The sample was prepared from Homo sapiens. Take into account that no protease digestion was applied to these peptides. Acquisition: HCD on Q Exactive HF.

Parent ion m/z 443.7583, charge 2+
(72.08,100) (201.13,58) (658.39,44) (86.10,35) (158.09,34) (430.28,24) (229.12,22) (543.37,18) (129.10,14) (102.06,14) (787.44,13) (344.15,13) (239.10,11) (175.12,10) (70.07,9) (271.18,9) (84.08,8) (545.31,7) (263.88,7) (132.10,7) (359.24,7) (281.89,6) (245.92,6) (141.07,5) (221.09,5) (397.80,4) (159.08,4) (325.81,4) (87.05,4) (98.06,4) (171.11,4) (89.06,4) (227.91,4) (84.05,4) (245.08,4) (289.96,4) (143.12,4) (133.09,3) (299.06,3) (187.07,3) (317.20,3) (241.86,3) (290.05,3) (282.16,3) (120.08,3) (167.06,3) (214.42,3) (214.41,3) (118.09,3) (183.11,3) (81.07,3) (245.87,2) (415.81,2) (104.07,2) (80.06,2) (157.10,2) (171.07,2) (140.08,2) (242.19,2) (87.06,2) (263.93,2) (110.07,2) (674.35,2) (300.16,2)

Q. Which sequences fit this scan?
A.
#1 VEDIAARL (confidence 99%)

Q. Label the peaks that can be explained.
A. immonium V 72.08 | a2 201.13 | y6 658.39 | immonium L/I 86.10 | y4 430.28 | b2 229.12 | y5 543.37 | immonium E 102.06 | y7 787.44 | b3 344.15 | y2-NH3 271.18 | y1 132.10 | y3 359.24 | immonium E-H2O 84.05 | int(ED) 245.08 | int(DIA) 300.16

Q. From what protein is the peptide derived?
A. Sodium/potassium-transporting ATPase subunit alpha-1 (ATP1A1, P05023), residues 641 to 648 (not unique: other genes encoding it, 3).

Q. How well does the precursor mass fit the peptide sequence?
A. The calculated value is m/z 443.7533, and the resulting error is +11.3 ppm.

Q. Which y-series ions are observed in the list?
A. y1, y3, y4, y5, y6 and y7.